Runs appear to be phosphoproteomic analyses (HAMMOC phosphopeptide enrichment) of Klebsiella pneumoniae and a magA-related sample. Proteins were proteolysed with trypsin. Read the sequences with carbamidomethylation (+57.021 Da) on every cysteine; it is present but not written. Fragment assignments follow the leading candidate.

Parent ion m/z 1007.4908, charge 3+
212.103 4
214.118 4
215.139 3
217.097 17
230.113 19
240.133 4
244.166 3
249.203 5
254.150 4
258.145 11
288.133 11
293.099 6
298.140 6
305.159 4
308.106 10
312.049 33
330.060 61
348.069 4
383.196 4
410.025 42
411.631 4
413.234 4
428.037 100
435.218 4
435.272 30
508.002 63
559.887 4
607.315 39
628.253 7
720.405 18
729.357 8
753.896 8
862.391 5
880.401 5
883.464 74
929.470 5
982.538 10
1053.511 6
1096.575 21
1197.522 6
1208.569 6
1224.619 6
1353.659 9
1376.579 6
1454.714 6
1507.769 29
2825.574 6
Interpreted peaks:
internal APA: 240.13
y2-NH3: 305.16
b2: 308.11
y3: 435.27
y5: 607.32
y6: 720.41
y7: 883.46
y8: 982.54
y9: 1096.58
y10: 1224.62
y11: 1353.66
y12: 1454.71
Candidate sequences:
1) FCAPAFGENLSTTGLTEQNVYIGDIFR (confidence 0.90)
Formula: C135H202N34O43S
Precursor error: +4.0 ppm
Bond coverage: 10 of 26
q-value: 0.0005
Observed mass: 3019.451 Da
Residues whose order the peaks leave open: F1-C2, A3-L15, G23-D24, I25-R27